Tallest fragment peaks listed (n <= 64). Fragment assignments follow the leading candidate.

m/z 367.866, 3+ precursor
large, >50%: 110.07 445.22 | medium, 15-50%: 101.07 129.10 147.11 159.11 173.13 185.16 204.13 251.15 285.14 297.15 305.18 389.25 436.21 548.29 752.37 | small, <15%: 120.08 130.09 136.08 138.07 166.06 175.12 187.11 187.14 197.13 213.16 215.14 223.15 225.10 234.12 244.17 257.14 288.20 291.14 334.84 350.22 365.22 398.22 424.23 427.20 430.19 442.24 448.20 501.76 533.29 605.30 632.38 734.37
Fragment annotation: 110.07 -> imm. H, 445.22 -> y7 2+, 185.16 -> a2, 129.10 -> y1-H2O, 251.15 -> int(LH), 204.13 -> y2, 305.18 -> y3, 436.21 -> y7-H2O 2+, 752.37 -> y6, 147.11 -> y1, 297.15 -> y7 3+, 285.14 -> int(HF), 136.08 -> imm. Y, 442.24 -> y4, 605.30 -> y5, 120.08 -> imm. F, 130.09 -> y1-NH3, 448.20 -> int(HFY), 334.84 -> y8 3+, 257.14 -> int(HF-CO), 501.76 -> y8 2+, 223.15 -> int(LH-CO), 187.11 -> y2-NH3, 424.23 -> y4-H2O, 734.37 -> y6-H2O, 213.16 -> b2, 350.22 -> b3, 398.22 -> int(LHF)
Peptide candidates:
1) VLHFYHTGK - near certain, 99%
Modified residues: none; Calculated mass: 1100.5767 Da; Explained intensity: 71%; Bond coverage: 8 of 8; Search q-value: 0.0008; Species: Mus musculus; Residues the ladder does not order: none

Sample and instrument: The origin of the sample is Mus musculus. The sample: material: brain. Protease for the digest: trypsin. Data were collected on Q Exactive.